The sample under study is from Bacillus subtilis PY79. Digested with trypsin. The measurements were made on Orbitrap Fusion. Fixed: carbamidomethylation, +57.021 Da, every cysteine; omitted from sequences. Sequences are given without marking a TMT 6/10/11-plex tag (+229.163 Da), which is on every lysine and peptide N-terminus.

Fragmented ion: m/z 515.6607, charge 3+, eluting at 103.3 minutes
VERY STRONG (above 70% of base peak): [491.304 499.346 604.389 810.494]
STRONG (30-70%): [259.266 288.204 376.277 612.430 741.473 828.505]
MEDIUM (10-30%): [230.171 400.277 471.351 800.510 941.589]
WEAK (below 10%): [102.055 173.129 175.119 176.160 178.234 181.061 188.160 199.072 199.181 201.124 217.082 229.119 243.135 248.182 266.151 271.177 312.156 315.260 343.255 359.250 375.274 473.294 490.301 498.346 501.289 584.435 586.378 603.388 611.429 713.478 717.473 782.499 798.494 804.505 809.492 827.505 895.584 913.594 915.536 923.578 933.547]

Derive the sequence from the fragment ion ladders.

The precursor at m/z 515.6607 with charge 3+ has a neutral mass of 1543.960 Da.

The y ions, taken from the C-terminus, build up from water plus a proton (19.018):
y1 376.277: +357.259 = K(+229.16)
y2 491.304: +115.027 = D
y3 604.389: +113.085 = L/I
y4 717.473: +113.084 = L/I
y5 804.505: +87.032 = S
y6 933.547: +129.042 = E
Gap between the last y ion and the whole peptide (MH+): 611.42 = a stretch of undetermined residues

Beginning at a proton (1.007), read the b ions from the N-terminus:
b1 343.255: +342.248 = L/I with the terminal +229.16
b2 400.277: +57.022 = G
b3 499.346: +99.069 = V
b4 612.430: +113.084 = L/I
b5 741.473: +129.043 = E
b6 828.505: +87.032 = S
b7 941.589: +113.084 = L/I
MH+ minus water minus the last b ion: 585.37 = a stretch of undetermined residues

matched_peptide = IGVIESLLDK; calculated_mass = 1543.959 Da. These steps cannot tell L from I.

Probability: 99%
Labelled peaks: 102.055 immonium E, 173.129 internal SL-CO, 199.072 internal ES-H2O, 201.124 internal SL, 217.082 internal ES, 229.119 internal LD, 230.171 tag ion, 243.135 internal IE, 315.260 a1, 343.255 b1, 359.250 y1-NH3, 376.277 y1, 400.277 b2, 471.351 a3, 473.294 y2-H2O, 491.304 y2, 499.346 b3, 584.435 a4, 586.378 y3-H2O, 604.389 y3, 612.430 b4, 713.478 a5, 717.473 y4, 741.473 b5, 800.510 a6, 804.505 y5, 810.494 b6-H2O, 828.505 b6, 913.594 a7, 915.536 y6-H2O, 923.578 b7-H2O, 933.547 y6, 941.589 b7